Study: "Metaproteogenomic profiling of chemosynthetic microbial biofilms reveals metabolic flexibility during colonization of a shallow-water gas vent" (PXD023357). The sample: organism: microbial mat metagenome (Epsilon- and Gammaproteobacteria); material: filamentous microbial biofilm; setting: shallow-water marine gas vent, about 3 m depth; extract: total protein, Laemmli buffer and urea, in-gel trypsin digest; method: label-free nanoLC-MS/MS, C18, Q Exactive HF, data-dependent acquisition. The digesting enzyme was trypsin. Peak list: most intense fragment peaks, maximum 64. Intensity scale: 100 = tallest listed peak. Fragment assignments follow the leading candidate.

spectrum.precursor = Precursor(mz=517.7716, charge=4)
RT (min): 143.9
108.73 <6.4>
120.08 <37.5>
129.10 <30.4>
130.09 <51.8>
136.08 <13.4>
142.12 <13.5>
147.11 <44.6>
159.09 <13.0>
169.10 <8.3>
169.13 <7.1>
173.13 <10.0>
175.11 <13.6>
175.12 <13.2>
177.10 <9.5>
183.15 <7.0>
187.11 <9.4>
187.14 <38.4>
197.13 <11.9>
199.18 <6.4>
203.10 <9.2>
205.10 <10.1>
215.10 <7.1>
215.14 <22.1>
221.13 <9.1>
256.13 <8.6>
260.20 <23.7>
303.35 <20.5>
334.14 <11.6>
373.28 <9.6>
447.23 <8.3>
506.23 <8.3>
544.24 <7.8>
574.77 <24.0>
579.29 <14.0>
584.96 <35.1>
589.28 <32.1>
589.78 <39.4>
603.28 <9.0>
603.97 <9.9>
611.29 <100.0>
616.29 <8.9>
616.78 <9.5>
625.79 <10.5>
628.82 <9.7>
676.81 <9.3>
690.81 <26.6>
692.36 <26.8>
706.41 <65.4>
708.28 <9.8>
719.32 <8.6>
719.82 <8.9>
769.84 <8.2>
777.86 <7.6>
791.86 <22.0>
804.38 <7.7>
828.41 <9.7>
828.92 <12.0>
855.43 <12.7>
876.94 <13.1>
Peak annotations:
147.11,y1
260.20,y2
373.28,y3
187.14,y3^2+
692.36,y12^2+
828.41,y15^2+
876.94,y16^2+
215.14,b2
129.10,y1-H2O
130.09,y1-NH3
197.13,b2-H2O
256.13,int PAS
120.08,imm F
828.92,y15^2+ isotope
Possible peptides:
* ITTPASNPITNTIGFEILK and a calcium ion in place of two protons (+37.947 Da), position not fixed by the fragments	40%